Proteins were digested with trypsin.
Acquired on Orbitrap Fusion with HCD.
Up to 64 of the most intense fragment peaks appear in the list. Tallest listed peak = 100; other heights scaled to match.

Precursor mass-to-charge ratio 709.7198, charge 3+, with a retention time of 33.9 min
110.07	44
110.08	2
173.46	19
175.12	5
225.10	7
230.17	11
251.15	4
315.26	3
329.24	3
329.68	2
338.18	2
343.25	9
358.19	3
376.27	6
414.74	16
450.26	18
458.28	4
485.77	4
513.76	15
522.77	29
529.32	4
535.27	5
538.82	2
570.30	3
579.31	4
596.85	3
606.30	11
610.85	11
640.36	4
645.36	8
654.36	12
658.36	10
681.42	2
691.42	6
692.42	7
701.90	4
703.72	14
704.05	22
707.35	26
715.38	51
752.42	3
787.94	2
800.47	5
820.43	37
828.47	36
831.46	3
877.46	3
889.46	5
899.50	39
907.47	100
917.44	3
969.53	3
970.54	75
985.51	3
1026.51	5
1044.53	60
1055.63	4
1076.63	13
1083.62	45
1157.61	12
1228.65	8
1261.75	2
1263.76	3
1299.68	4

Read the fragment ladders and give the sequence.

For the precursor at m/z 709.7198 in charge state 3+, the neutral mass is 2126.138 Da.

From a start of water plus a proton (19.018), the y ions read from the C-terminal end:
y1 175.12: +156.10 = R
y(n) 535.27: +360.15 = an unread stretch
y(n) 606.30: +71.03 = A
y(n) 707.35: +101.05 = T
y(n) 820.43: +113.08 = L/I
y(n) 907.47: +87.04 = S
y(n) 1044.53: +137.06 = H
y(n) 1157.61: +113.08 = L/I
y(n) 1228.65: +71.04 = A
y(n) 1299.68: +71.03 = A
Going from the last y ion to the whole peptide (MH+): 827.46 = an unread stretch

The b series goes from the N-terminus, and its starting value is a proton (1.007):
b1 329.24: +328.23 = V with the terminal +229.16
b2 458.28: +129.04 = E
b3 529.32: +71.04 = A
b4 658.36: +129.04 = E
b5 715.38: +57.02 = G
b6 828.47: +113.09 = L/I
b7 899.50: +71.03 = A
b8 970.54: +71.04 = A
b9 1083.62: +113.08 = L/I

Together the steps give [+229.1629]-VEAEGLAALHSLTA<gap 360.15>R, with each open stretch written as its mass. L stands for leucine or isoleucine, which have the same mass.

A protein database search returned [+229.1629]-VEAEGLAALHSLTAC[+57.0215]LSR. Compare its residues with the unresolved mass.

The gap of 360.15 is C[+57.0215]LS, calculated 360.147.
Calculated mass 2126.136 Da; observed 2126.138 Da.

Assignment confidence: 99%
Assignments: 907.47 = y8; 970.54 = b8; 1044.53 = y9; 715.38 = b5; 1083.62 = b9; 110.07 = imm. H; 899.50 = b7; 820.43 = y7; 828.47 = b6; 522.77 = y9 2+; 707.35 = y6; 704.05 = parent-NH3 3+; 513.76 = y9-H2O 2+; 703.72 = parent-H2O 3+; 1157.61 = y10; 654.36 = b11 2+; 610.85 = b10 2+; 230.17 = tag ion; 606.30 = y5; 658.36 = b4; 1228.65 = y11; 645.36 = b11-H2O 2+; 225.10 = int(HS); 175.12 = y1; 800.47 = a6; 535.27 = y4; 889.46 = y8-H2O; 1026.51 = y9-H2O; 701.90 = b12-H2O 2+; 251.15 = int(LH); 529.32 = b3; 579.31 = y10 2+; 458.28 = b2; 1055.63 = a9; 1299.68 = y12; 570.30 = y10-H2O 2+; 329.24 = b1; 752.42 = b13-H2O 2+; 787.94 = b14-H2O 2+; 338.18 = int(LHS)